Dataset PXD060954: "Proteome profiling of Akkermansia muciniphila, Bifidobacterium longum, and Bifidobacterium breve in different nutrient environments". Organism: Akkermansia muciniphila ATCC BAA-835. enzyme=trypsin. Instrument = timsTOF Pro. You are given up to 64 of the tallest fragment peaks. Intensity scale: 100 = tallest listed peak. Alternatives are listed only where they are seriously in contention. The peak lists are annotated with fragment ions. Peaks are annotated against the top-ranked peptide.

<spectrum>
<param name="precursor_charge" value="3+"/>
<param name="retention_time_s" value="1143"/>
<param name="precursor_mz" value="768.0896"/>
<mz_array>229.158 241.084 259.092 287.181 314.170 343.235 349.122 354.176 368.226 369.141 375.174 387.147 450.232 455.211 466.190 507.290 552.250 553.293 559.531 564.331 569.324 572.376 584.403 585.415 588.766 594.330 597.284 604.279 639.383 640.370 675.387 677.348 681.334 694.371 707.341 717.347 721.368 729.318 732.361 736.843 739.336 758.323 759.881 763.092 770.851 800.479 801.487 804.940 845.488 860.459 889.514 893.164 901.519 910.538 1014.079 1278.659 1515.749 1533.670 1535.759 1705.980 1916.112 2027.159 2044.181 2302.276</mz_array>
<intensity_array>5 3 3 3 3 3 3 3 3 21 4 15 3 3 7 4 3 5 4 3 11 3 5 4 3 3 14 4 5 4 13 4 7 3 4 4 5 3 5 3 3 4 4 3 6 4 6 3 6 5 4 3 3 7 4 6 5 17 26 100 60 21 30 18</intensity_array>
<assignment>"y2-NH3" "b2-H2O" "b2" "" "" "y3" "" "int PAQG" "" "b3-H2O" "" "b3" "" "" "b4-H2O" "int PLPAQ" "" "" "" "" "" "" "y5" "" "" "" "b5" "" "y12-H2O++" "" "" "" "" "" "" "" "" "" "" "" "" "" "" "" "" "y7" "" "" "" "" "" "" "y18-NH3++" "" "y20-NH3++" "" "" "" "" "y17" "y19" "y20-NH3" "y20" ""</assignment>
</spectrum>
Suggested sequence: EEQPLPAQGGPVVSITDLKPVK [probable, 85%]
Modifications: none
Explained intensity: 56%
Bond coverage: 6 of 21
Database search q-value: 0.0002
Precursor neutral mass: 2301.247 Da
Residues the ladder does not order: P4-L5, P6-I15, T16-D17, L18-K19, P20-K22